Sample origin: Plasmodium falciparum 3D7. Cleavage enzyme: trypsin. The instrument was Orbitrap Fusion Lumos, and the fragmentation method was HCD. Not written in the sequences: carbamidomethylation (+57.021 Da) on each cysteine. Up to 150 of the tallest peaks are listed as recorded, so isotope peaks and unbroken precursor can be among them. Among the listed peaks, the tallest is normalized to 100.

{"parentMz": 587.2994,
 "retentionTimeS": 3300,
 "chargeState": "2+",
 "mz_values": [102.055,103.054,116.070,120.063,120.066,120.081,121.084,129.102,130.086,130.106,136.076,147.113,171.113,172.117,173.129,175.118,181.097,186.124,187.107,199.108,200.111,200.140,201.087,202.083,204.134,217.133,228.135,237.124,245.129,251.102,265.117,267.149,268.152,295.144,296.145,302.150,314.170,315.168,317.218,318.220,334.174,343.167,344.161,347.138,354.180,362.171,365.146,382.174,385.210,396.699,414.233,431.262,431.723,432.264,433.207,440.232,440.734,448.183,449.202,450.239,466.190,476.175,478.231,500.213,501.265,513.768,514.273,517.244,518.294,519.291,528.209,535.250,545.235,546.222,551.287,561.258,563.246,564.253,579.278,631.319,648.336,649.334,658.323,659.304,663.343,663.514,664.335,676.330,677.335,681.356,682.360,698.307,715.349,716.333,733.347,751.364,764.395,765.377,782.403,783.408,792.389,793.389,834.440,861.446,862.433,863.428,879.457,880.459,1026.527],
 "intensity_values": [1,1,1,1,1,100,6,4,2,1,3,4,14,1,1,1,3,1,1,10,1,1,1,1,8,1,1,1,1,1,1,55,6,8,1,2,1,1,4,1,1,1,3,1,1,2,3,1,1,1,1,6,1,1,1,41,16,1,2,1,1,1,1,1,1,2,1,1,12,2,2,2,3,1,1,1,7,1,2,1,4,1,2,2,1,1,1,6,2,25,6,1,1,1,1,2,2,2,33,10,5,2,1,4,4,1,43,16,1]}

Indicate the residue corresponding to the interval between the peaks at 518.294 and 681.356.
The match is tyrosine (Y): gap 163.062, residue mass 163.063.

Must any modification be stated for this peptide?
No, none.

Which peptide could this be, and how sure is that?
FFPTYSNLGK
Conf.: 99%
Other contenders: -

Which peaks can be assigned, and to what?
147.113 y1, 204.134 y2, 317.218 y3, 431.262 y4, 518.294 y5, 681.356 y6, 782.403 y7, 879.457 y8, 440.232 y8++, 1026.527 y9, 513.768 y9++, 295.144 b2, 129.102 y1-H2O, 130.086 y1-NH3, 186.124 y2-H2O, 187.107 y2-NH3, 414.233 y4-NH3, 501.265 y5-NH3, 663.343 y6-H2O, 664.335 y6-NH3, 764.395 y7-H2O, 765.377 y7-NH3, 861.446 y8-H2O, 862.433 y8-NH3, 431.723 y8-NH3++, 267.149 a2, 171.113 int. LG, 181.097 int. PT-H2O, 199.108 int. PT, 200.140 int. NL-CO, 202.083 int. SN, 217.133 int. FP-CO, 228.135 int. NL, 237.124 int. TY-CO, 245.129 int. FP, 251.102 int. YS, 265.117 int. TY, 315.168 int. SNL, 344.161 int. PTY-H2O, 347.138 int. YSN-H2O, 362.171 int. PTY, 365.146 int. YSN, 449.202 int. PTYS, 466.190 int. TYSN, 478.231 int. YSNL, 563.246 int. PTYSN, 676.330 int. PTYSNL, 120.081 F immonium, 136.076 Y immonium, 121.084 F immonium iso1, 130.106 y1-H2O iso1, 172.117 int. LG iso1, 200.111 int. PT iso1, 268.152 a2 iso1, 296.145 b2 iso1, 318.220 y3 iso1, 432.264 y4 iso1, 440.734 y8++ iso1, 514.273 y9++ iso1, 564.253 int. PTYSN iso1, 677.335 int. PTYSNL iso1, 682.360 y6 iso1, 783.408 y7 iso1, 880.459 y8 iso1

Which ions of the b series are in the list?
b2.

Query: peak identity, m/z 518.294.
The signal at m/z 518.294 is annotated y5: the last 5 residues (SNLGK), charge 1+.